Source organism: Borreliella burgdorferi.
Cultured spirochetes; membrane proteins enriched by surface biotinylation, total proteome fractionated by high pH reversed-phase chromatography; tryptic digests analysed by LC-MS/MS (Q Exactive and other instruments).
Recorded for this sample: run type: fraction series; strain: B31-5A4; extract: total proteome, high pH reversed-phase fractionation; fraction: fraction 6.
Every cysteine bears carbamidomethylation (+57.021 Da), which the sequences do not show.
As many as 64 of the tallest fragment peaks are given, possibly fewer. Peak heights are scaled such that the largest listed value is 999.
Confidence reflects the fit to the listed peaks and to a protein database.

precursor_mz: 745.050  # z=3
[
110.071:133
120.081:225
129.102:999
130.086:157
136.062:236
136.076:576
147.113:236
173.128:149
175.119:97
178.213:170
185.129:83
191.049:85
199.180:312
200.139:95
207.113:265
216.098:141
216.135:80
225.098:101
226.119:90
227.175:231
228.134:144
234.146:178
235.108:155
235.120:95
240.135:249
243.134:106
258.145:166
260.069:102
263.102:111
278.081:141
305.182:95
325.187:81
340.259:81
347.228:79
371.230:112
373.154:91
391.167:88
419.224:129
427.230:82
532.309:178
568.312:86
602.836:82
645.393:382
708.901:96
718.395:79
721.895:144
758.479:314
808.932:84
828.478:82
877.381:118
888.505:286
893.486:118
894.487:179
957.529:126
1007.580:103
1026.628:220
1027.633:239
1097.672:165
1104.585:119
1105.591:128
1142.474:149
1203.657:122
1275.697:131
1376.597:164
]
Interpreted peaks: nothing assigned
Call: no reliable match